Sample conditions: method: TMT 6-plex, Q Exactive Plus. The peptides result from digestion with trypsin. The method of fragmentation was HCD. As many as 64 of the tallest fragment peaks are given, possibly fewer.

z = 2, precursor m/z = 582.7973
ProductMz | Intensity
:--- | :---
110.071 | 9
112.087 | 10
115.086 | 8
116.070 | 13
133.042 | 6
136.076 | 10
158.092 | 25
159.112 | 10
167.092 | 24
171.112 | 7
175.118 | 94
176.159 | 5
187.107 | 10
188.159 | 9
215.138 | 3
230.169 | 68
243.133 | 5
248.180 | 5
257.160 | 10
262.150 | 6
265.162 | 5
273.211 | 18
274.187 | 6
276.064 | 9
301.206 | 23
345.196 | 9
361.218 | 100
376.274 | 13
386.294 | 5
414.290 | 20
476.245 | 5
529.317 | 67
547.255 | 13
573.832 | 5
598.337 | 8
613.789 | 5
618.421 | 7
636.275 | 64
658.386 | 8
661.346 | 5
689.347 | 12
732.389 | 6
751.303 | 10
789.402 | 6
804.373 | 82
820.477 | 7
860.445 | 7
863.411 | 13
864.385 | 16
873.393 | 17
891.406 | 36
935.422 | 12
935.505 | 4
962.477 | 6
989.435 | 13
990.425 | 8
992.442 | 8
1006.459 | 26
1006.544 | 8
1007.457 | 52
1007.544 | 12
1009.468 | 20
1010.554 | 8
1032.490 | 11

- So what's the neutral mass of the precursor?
  That works out to 1163.580 Da: (m/z − 1.00728) × 2.

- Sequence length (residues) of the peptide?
  It has 8 residues.

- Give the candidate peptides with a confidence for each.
  (tmt)-ALDC(cam)DSVR
Reliability: secure, 99%

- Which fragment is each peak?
  112.087: Imm-R-NH3
133.042: Imm-C(cam)
158.092: y1-NH3
159.112: SV-CO internal
175.118: y1
187.107: SV internal
230.169: intact tag
257.160: y2-NH3
273.211: a1
274.187: y2
276.064: DC(cam) internal
301.206: b1
361.218: y3
386.294: a2
414.290: b2
476.245: y4
529.317: b3
636.275: y5
689.347: b4
751.303: y6
804.373: b5
863.411: a6
864.385: y7
873.393: b6-H2O
891.406: b6